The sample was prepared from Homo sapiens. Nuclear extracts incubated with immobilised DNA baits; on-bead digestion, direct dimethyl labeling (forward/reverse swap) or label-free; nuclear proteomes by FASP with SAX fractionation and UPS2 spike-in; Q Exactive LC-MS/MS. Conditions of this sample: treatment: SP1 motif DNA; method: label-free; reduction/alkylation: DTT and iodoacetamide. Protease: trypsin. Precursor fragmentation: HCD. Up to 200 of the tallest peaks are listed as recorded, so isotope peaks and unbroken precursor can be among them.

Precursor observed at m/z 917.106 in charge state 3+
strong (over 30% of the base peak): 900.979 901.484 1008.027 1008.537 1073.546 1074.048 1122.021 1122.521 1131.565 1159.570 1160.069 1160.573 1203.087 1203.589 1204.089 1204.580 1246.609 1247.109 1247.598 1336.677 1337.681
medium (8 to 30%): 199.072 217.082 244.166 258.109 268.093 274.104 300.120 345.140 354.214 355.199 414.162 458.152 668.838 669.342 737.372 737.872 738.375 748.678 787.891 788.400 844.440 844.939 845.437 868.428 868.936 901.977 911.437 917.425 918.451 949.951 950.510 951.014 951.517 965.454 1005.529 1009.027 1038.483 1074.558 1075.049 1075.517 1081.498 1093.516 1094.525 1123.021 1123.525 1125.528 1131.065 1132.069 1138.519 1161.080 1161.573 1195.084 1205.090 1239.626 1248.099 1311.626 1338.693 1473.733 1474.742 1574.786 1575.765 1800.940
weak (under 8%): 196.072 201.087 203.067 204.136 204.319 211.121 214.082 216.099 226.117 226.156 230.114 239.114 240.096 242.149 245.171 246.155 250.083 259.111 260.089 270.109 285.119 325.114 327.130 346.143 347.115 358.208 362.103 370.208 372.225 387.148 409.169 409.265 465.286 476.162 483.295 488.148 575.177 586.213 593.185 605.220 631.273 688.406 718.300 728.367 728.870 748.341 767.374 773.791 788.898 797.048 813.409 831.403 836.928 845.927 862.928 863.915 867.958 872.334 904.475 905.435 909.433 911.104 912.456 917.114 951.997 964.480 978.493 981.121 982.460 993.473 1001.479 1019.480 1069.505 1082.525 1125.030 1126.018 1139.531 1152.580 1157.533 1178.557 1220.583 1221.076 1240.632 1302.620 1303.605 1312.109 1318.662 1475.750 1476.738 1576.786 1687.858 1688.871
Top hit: GAESSGDMDVLLTHPSFTSESTKQPK
How sure: 99%
Lower-ranked matches: n/a
Formula: C116H185N31O44S
Bond coverage: 19 of 25
Precursor neutral mass: 2748.296 Da
Residues whose order the peaks leave open: G1-E3, S19-E20, S21-K23, P25-K26
Annotated peaks: 199.072 int(ES-H2O), 201.087 int(AE), 211.121 int(TH-CO), 217.082 int(ES), 226.117 int(QP), 226.156 y2-H2O, 230.114 a3, 239.114 int(TH), 240.096 b3-H2O, 242.149 y4-NH3^2, 244.166 y2, 245.171 y2 iso1, 258.109 b3, 259.111 b3 iso1, 260.089 int(SGD), 327.130 b4-H2O, 345.140 b4, 346.143 int(MDV), 354.214 y3-H2O, 355.199 y3-NH3, 358.208 int(TKQ), 362.103 int(DMD), 372.225 y3, 414.162 b5-H2O, 465.286 int(LLTH), 483.295 y4-NH3, 586.213 b7-H2O, 668.838 y12^2, 669.342 y12^2 iso1, 688.406 y6, 728.367 y13-H2O^2, 728.870 y13-H2O^2 iso1, 737.372 y13^2, 737.872 y13^2 iso1, 738.375 y13^2 iso2, 787.891 y14^2, 831.403 y23^3, 844.440 y15^2, 844.939 y15^2 iso1, 845.437 y15^2 iso2, 900.979 y16^2, 901.484 y16^2 iso1, 904.475 y8, 911.104 p-H2O^3, 911.437 p-NH3^3, 950.510 y17^2, 951.014 y17^2 iso1, 951.517 y17^2 iso2, 1005.529 y9, 1008.027 y18^2, 1008.537 y18^2 iso1, 1073.546 y19^2, 1074.048 y19^2 iso1, 1074.558 y19^2 iso2, 1131.065 y20^2, 1131.565 y20^2 iso1, 1132.069 y20^2 iso2, 1152.580 y10, 1159.570 y21^2, 1160.069 y21^2 iso1, 1160.573 y21^2 iso2, 1161.080 y21^2 iso3, 1203.087 y22^2, 1203.589 y22^2 iso1, 1204.089 y22^2 iso2, 1204.580 y22^2 iso3, 1239.626 y11, 1240.632 y11 iso1, 1246.609 y23^2, 1247.109 y23^2 iso1, 1302.620 y24-NH3^2, 1318.662 y12-H2O, 1336.677 y12, 1337.681 y12 iso1, 1338.693 y12 iso2, 1473.733 y13, 1474.742 y13 iso1, 1475.750 y13 iso2, 1574.786 y14, 1687.858 y15, 1688.871 y15 iso1, 1800.940 y16